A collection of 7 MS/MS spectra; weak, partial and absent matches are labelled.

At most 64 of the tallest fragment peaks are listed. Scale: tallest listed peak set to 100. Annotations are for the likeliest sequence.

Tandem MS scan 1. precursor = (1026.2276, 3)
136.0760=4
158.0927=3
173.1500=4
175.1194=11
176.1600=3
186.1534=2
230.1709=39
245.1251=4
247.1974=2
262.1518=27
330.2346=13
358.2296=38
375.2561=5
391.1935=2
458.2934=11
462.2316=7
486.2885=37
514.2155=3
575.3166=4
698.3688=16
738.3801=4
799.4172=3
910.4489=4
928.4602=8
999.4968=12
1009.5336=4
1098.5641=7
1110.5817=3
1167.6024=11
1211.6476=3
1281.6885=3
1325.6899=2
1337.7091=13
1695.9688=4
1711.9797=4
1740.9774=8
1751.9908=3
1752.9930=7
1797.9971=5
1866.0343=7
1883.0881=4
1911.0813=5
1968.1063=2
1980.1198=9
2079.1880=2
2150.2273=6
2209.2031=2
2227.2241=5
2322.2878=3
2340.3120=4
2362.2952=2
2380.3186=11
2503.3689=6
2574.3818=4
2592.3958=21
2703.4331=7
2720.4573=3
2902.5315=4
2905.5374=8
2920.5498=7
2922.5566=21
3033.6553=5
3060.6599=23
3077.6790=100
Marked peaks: 175.1194 is y1 +R; 262.1518 is y2 +S; 391.1935 is y3 +E; 462.2316 is y4 +A; 575.3166 is y5 +I; 738.3801 is y6 +Y; 1009.5336 is y9 +GTL; 1110.5817 is y10 +T; 1167.6024 is y11 +G; 1337.7091 is y13 +GL; 1751.9908 is y15 +GK(+229.16); 1866.0343 is y16 +N; 358.2296 is b1 +(+229.16)-Q; 486.2885 is b2 +Q; 698.3688 is b4 +PD; 799.4172 is b5 +T; 928.4602 is b6 +E; 999.4968 is b7 +A; 1098.5641 is b8 +V; 1211.6476 is b9 +L; 1325.6899 is b10 +N; 158.0927 is y1-NH3; 245.1251 is y2-NH3; 2362.2952 is y21-NH3; 2574.3818 is y23-NH3; 910.4489 is b6-H2O; 2209.2031 is b18-NH3; 2322.2878 is b19-NH3; 330.2346 is a1; 458.2934 is a2; 514.2155 is internal-PDTEA; 136.0760 is immonium Y; 230.1709 is intact tag
What it could be:
1) (+229.16)-QQPDTEAVLNGK(+229.16)GLGTGTLYIAESR - 99%
Molecular formula: C128[13C]8H224N34[15N]2O44
Cleavages seen: 19 of 24
Observed mass: 3075.661 Da

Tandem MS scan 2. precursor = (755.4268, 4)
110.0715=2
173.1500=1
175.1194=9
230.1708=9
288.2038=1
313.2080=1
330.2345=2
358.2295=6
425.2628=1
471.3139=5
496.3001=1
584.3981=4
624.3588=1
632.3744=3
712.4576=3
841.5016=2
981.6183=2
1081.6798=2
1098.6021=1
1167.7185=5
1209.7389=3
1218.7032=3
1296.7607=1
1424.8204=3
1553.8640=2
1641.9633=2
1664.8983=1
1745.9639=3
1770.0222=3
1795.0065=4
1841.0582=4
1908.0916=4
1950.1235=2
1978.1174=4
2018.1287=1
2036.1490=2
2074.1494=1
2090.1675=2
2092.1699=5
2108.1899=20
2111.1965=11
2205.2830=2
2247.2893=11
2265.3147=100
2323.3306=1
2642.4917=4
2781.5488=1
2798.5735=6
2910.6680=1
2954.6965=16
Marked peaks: 175.1194 is y1 +R; 632.3744 is y6; 1218.7032 is y9 +NK(+229.16)D; 1745.9639 is y14; 2642.4917 is y21; 1081.6798 is b7-CH4SO; 1209.7389 is b8-CH4SO; 2323.3306 is b16-CH4SO; 230.1708 is intact tag
What it could be:
1) (+229.16)-M(+15.99)PSGK(+229.16)VAQPTITDNK(+229.16)DGTVTVR - 60%
2) something else - 40%
Observed mass: 3017.678 Da

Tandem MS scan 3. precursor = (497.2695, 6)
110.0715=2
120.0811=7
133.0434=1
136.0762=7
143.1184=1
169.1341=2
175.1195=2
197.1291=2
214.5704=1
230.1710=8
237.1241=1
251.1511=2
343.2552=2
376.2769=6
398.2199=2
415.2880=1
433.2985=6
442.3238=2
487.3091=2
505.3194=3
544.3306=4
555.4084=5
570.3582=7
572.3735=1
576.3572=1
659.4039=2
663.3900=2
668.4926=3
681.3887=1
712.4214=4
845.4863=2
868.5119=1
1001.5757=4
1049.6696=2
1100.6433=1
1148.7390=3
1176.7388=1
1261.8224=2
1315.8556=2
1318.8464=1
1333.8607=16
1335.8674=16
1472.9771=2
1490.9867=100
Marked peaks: 376.2769 is y1 +K(+229.16); 433.2985 is y2 +G; 570.3582 is y3 +H; 845.4863 is y5 +FQ; 1001.5757 is y7 +GV; 1100.6433 is y8 +V; 487.3091 is b2 +(+42.01)-SK(+229.16); 544.3306 is b3 +G; 712.4214 is b5 +PA; 868.5119 is b7 +VG; 415.2880 is y2-H2O; 681.3887 is y4-NH3; 110.0715 is immonium H; 120.0811 is immonium F; 133.0434 is immonium C(cam); 136.0762 is immonium Y; 230.1710 is intact tag
What it could be:
1) (+42.01)-SK(+229.16)GPAVGIDLGTTYSC(+57.02)VGVFQHGK(+229.16) - 90%
Molecular formula: C127[13C]8H214N32[15N]2O39S
Cleavages seen: 10 of 23
Observed mass: 2977.573 Da

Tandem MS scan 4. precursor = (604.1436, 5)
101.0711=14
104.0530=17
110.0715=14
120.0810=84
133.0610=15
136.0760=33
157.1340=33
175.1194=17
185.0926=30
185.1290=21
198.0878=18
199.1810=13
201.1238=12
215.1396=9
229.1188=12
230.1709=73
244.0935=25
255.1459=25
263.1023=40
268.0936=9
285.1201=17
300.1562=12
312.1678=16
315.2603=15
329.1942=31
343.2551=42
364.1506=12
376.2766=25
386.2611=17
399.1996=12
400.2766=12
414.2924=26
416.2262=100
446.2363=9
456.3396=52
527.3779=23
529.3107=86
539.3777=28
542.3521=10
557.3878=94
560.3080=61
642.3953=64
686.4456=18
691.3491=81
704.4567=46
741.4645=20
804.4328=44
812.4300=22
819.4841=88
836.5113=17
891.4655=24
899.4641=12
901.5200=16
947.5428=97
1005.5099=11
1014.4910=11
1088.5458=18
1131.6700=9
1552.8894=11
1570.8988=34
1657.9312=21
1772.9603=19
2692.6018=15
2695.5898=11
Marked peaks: 175.1194 is y1 +R; 329.1942 is y3 +GP; 416.2262 is y4 +S; 529.3107 is y5 +L; 642.3953 is y6 +L; 741.4645 is y7 +V; 1570.8988 is y13; 1657.9312 is y14 +S; 1772.9603 is y15 +D; 343.2551 is b1 +(+229.16)-I; 456.3396 is b2 +L; 557.3878 is b3 +T; 704.4567 is b4 +F; 819.4841 is b5 +D; 947.5428 is b6 +Q; 1131.6700 is b8 +LA; 255.1459 is y2-NH3; 312.1678 is y3-NH3; 399.1996 is y4-NH3; 1552.8894 is y13-H2O; 539.3777 is b3-H2O; 686.4456 is b4-H2O; 315.2603 is a1; 157.1340 is internal-LA-CO; 185.0926 is internal-SP; 185.1290 is internal-LA; 201.1238 is internal-TV; 215.1396 is internal-LT; 229.1188 is internal-LD; 244.0935 is internal-DQ; 263.1023 is internal-FD; 300.1562 is internal-ALD; 364.1506 is internal-TFD; 542.3521 is internal-SPK(+229.16); 101.0711 is immonium Q; 120.0810 is immonium F; 230.1709 is intact tag
What it could be:
1) (+229.16)-ILTFDQLALDSPK(+229.16)GC(+57.02)GTVLLSGPR - 99%
Molecular formula: C129[13C]8H228N32[15N]2O39S
Cleavages seen: 16 of 23
Observed mass: 3015.682 Da

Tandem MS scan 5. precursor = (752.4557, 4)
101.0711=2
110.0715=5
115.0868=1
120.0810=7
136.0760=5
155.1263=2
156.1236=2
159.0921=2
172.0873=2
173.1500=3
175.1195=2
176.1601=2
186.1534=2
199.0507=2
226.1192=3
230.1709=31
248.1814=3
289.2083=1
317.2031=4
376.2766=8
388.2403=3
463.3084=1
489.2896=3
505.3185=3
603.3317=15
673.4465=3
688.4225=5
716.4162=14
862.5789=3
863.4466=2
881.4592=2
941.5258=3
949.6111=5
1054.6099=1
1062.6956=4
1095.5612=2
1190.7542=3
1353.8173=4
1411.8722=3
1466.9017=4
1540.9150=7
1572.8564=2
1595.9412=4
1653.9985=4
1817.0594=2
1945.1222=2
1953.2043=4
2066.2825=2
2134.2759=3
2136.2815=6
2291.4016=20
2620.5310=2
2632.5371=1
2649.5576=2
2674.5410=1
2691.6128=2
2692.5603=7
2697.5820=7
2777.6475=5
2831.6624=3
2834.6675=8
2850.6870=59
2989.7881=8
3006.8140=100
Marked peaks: 376.2766 is y1 +K(+229.16); 505.3185 is y2 +E; 862.5789 is y3 +K(+229.16); 949.6111 is y4 +S; 1062.6956 is y5 +L; 1190.7542 is y6 +Q; 1353.8173 is y7 +Y; 1466.9017 is y8 +L; 1595.9412 is y9 +E; 1953.2043 is y10 +K(+229.16); 2066.2825 is y11 +L; 2291.4016 is y13 +PQ; 317.2031 is b1 +(+229.16)-S; 388.2403 is b2 +A; 489.2896 is b3 +T; 603.3317 is b4 +N; 716.4162 is b5 +L; 941.5258 is b7 +PQ; 1054.6099 is b8 +L; 1411.8722 is b9 +K(+229.16); 1540.9150 is b10 +E; 1653.9985 is b11 +L; 1817.0594 is b12 +Y; 1945.1222 is b13 +Q; 289.2083 is a1; 688.4225 is a5; 3006.8140 is precursor; 101.0711 is immonium Q; 136.0760 is immonium Y; 230.1709 is intact tag
What it could be:
1) (+229.16)-SATNLPQLK(+229.16)ELYQLSK(+229.16)EK(+229.16) - 99%
Molecular formula: C125[13C]16H236N28[15N]4O38
Cleavages seen: 16 of 17
Observed mass: 3005.794 Da

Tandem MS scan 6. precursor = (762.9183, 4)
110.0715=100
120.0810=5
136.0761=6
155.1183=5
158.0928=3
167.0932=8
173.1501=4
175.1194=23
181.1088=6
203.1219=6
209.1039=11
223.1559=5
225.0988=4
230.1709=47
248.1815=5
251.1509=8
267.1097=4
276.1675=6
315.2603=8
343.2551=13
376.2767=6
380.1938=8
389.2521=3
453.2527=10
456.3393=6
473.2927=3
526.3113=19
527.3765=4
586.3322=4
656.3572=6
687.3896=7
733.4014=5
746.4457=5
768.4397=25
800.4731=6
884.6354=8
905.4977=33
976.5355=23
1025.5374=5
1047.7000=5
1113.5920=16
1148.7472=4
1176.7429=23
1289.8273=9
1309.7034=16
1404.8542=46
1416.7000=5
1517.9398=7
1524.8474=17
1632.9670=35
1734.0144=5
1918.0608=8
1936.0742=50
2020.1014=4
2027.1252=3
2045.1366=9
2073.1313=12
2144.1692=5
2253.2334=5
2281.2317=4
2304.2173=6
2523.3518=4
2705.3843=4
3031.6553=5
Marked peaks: 175.1194 is y1 +R; 276.1675 is y2 +T; 389.2521 is y3 +I; 526.3113 is y4 +H; 768.4397 is y6 +LE; 905.4977 is y7 +H; 453.2527 is y7²⁺; 976.5355 is y8 +A; 1113.5920 is y9 +H; 1416.7000 is y12 +TSD; 343.2551 is b1 +(+229.16)-I; 456.3393 is b2 +L; 527.3765 is b3 +A; 884.6354 is b4 +K(+229.16); 1047.7000 is b5 +Y; 1176.7429 is b6 +E; 1289.8273 is b7 +I; 1404.8542 is b8 +D; 1517.9398 is b9 +L; 1632.9670 is b10 +D; 1734.0144 is b11 +T; 1936.0742 is b13 +SD; 2073.1313 is b14 +H; 2144.1692 is b15 +A; 2281.2317 is b16 +H; 2523.3518 is b18 +LE; 158.0928 is y1-NH3; 1918.0608 is b13-H2O; 315.2603 is a1; 1148.7472 is a6; 2045.1366 is a14; 2253.2334 is a16; 181.1088 is internal-HA-CO; 209.1039 is internal-HA; 223.1559 is internal-HL-CO; 251.1509 is internal-HL; 267.1097 is internal-EH; 380.1938 is internal-HLE; 110.0715 is immonium H; 136.0761 is immonium Y; 230.1709 is intact tag
What it could be:
1) (+229.16)-ILAK(+229.16)YEIDLDTSDHAHLEHITR - 99%
Molecular formula: C130[13C]8H220N34[15N]2O41
Cleavages seen: 19 of 21
Observed mass: 3047.644 Da

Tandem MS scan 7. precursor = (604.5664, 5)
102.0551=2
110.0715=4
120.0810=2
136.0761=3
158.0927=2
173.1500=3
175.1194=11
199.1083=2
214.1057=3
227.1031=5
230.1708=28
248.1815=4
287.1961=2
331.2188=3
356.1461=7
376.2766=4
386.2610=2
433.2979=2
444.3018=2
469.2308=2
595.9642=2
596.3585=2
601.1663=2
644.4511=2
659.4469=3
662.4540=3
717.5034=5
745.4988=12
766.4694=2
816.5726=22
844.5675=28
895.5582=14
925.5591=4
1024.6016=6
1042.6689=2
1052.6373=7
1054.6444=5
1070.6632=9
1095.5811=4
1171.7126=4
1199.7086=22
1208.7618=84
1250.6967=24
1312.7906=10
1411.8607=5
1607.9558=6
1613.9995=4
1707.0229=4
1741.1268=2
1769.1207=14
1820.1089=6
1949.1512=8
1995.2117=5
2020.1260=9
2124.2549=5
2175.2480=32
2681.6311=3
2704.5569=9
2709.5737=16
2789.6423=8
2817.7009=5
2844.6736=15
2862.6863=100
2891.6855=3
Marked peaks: 175.1194 is y1 +R; 895.5582 is y5; 1024.6016 is y6 +E; 1250.6967 is y8 +PE; 1607.9558 is y9 +K(+229.16); 1707.0229 is y10 +V; 1820.1089 is y11 +L; 1949.1512 is y12 +E; 2175.2480 is y14 +PE; 287.1961 is b1 +(+229.16)-G; 644.4511 is b2 +K(+229.16); 745.4988 is b3 +T; 844.5675 is b4 +V; 1070.6632 is b6 +PE; 1199.7086 is b7 +E; 1312.7906 is b8 +L; 1411.8607 is b9 +V; 1769.1207 is b10 +K(+229.16); 1995.2117 is b12 +PE; 2124.2549 is b13 +E; 2681.6311 is b16 +LSK(+229.16); 2844.6736 is b17 +Y; 158.0927 is y1-NH3; 717.5034 is a3; 816.5726 is a4; 1042.6689 is a6; 1171.7126 is a7; 1741.1268 is a10; 601.1663 is precursor-NH3⁵⁺; 199.1083 is internal-PE-CO; 227.1031 is internal-PE; 356.1461 is internal-PEE; 469.2308 is internal-PEEL; 925.5591 is internal-PEELVK(+229.16); 102.0551 is immonium E; 136.0761 is immonium Y; 230.1708 is intact tag
What it could be:
1) (+229.16)-GK(+229.16)TVPEELVK(+229.16)PEELSK(+229.16)YR - 99%
Molecular formula: C126[13C]16H236N28[15N]4O38
Cleavages seen: 13 of 17
Observed mass: 3017.796 Da

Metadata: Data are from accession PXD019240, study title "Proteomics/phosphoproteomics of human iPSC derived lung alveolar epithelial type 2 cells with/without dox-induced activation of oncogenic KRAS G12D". Biological source: Homo sapiens. The protein sample was treated with trypsin for digestion. Measurements were performed with Q Exactive HF-X as the instrument. Fragment peaks have been charge-reduced to 1+ wherever their charge could be determined.